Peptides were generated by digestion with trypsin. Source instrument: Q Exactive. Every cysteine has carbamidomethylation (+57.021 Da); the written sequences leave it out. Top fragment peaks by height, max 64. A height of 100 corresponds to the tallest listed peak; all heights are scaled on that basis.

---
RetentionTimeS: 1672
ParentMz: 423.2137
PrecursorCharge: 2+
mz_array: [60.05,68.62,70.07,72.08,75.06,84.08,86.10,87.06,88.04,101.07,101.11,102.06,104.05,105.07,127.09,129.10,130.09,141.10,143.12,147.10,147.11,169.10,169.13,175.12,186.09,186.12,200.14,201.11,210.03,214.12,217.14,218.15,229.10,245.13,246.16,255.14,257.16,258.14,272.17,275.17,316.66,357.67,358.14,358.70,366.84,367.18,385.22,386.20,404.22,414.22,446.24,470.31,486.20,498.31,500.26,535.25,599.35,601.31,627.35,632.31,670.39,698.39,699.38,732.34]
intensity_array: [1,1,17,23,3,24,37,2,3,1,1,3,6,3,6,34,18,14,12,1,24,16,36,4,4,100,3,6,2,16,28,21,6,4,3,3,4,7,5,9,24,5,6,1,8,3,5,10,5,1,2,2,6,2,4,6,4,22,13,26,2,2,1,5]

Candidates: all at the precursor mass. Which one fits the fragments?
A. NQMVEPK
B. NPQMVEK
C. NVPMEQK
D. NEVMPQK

Chosen: C (NVPMEQK).

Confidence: near certain
Peak identities: imm(P) 70.07 | imm(V) 72.08 | imm(K-NH3) 84.08 | a1 87.06 | imm(Q) 101.07 | imm(K) 101.11 | imm(E) 102.06 | imm(M) 104.05 | y1-H2O 129.10 | y1-NH3 130.09 | y1 147.11 | a2 186.12 | int PM-CO 201.11 | b2 214.12 | int PM 229.10 | y2-H2O 257.16 | y2-NH3 258.14 | y2 275.17 | y5++ 316.66 | y3-H2O 386.20 | y3 404.22 | int PMEQ 486.20 | y4 535.25 | y5 632.31